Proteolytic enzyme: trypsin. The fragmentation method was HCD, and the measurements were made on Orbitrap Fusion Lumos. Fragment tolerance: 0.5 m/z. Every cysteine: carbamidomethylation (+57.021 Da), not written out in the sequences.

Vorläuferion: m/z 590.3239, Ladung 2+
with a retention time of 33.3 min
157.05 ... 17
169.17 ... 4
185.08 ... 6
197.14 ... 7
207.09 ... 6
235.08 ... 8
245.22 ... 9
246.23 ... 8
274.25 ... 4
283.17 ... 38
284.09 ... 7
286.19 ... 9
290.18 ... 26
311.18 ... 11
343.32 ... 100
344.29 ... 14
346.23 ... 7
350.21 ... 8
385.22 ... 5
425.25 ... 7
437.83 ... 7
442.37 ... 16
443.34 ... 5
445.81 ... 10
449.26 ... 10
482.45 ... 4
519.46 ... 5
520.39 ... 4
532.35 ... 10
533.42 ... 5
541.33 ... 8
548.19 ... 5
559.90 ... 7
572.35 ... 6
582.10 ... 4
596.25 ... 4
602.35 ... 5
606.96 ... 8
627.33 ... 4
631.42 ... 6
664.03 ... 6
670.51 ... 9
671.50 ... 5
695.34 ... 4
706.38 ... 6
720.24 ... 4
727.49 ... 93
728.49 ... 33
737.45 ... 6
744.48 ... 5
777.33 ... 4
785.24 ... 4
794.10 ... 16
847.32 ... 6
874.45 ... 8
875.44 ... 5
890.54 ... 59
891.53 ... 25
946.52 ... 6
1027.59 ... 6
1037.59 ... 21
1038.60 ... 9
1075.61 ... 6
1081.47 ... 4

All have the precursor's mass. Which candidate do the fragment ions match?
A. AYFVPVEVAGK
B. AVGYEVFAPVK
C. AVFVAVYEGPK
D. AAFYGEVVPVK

D; AAFYGEVVPVK. Matched b and y ions by option: 3 for A, 3 for B, 1 for C and 11 for D.

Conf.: very high
Fragment matches: 246.23 (y2+), 290.18 (b3+), 343.32 (y3+), 442.37 (y4+), 443.34 (y4+ M+1), 445.81 (y8++), 519.46 (y9++), 541.33 (y5+), 670.51 (y6+), 671.50 (y6+ M+1), 727.49 (y7+), 728.49 (y7+ M+1), 890.54 (y8+), 891.53 (y8+ M+1), 1037.59 (y9+), 1038.60 (y9+ M+1)